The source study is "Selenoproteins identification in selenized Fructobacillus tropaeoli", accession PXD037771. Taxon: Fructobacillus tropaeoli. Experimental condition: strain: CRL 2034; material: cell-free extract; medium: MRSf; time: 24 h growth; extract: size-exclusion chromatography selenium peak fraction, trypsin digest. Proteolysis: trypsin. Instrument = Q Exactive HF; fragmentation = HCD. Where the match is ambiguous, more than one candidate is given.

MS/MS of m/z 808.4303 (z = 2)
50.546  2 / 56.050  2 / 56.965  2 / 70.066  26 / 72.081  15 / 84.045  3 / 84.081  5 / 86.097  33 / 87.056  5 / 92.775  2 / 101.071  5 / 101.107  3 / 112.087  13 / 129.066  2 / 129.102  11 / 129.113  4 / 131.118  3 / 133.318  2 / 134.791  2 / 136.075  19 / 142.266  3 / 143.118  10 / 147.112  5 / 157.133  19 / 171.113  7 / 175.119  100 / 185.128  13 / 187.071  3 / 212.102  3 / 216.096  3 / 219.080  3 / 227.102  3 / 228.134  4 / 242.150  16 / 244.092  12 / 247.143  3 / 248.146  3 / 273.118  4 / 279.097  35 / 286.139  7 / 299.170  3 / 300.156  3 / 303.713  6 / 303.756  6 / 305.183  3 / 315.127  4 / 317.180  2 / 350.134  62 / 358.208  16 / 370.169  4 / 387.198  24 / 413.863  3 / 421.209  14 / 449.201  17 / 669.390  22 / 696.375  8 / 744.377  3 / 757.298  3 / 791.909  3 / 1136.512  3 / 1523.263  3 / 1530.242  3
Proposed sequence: YDAVINNIGIRPDR, probability 0.90
Monoisotopic mass: 1614.8478 Da | Bonds covered: 5 of 13 | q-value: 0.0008 | Protein match: Amino acid ABC transporter substrate-binding protein (FTRO_0041350, A0A3F3H1B6) | Observed mass: 1614.846 Da | Residues whose order the peaks leave open: Y1-D2, I5-R11, P12-D13
Fragment ions:
50.546  2 none / 56.050  2 none / 56.965  2 none / 70.066  26 imm P / 72.081  15 imm V / 84.045  3 none / 84.081  5 none / 86.097  33 imm L/I / 87.056  5 imm N / 92.775  2 none / 101.071  5 none / 101.107  3 none / 112.087  13 imm R-NH3 / 129.066  2 none / 129.102  11 none / 129.113  4 imm R / 131.118  3 none / 133.318  2 none / 134.791  2 none / 136.075  19 imm Y / 142.266  3 none / 143.118  10 int(AV-CO) / 147.112  5 none / 157.133  19 none / 171.113  7 int(AV) / 175.119  100 y1 / 185.128  13 none / 187.071  3 int(DA) / 212.102  3 none / 216.096  3 none / 219.080  3 none / 227.102  3 none / 228.134  4 int(IN) / 242.150  16 none / 244.092  12 none / 247.143  3 none / 248.146  3 none / 273.118  4 y2-NH3 / 279.097  35 b2 / 286.139  7 int(DAV) / 299.170  3 none / 300.156  3 none / 303.713  6 none / 303.756  6 none / 305.183  3 none / 315.127  4 none / 317.180  2 none / 350.134  62 b3 / 358.208  16 none / 370.169  4 y3-NH3 / 387.198  24 y3 / 413.863  3 none / 421.209  14 a4 / 449.201  17 b4 / 669.390  22 y12²⁺ / 696.375  8 y6-NH3 / 744.377  3 none / 757.298  3 none / 791.909  3 none / 1136.512  3 none / 1523.263  3 none / 1530.242  3 none